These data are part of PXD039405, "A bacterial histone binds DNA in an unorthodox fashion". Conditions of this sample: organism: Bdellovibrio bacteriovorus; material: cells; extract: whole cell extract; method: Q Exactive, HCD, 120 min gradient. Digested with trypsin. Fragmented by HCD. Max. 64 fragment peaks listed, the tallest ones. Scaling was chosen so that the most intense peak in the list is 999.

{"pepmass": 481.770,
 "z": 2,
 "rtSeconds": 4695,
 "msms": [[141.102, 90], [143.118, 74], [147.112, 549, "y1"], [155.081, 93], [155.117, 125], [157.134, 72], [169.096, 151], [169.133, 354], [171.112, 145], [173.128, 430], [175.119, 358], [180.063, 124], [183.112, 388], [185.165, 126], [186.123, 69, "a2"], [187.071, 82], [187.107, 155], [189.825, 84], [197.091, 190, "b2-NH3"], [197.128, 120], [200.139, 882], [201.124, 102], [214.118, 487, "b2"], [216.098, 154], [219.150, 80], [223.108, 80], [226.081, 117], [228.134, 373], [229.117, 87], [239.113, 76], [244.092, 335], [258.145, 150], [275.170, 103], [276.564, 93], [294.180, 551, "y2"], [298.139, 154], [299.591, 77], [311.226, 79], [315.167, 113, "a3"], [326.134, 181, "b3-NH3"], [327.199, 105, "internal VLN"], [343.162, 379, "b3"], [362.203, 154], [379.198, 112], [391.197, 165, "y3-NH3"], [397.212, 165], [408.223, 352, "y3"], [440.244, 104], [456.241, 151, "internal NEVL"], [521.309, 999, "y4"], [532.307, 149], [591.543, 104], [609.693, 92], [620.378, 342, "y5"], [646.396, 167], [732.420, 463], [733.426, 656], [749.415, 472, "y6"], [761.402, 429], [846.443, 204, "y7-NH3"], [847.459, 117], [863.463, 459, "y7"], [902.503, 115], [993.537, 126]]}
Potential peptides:
#1 VNEVLNFK, probability 99%
Modifications: none
Intensity explained: 39%
Bond coverage: 7 of 7
Observed mass: 961.525 Da
Order not shown by the fragments: none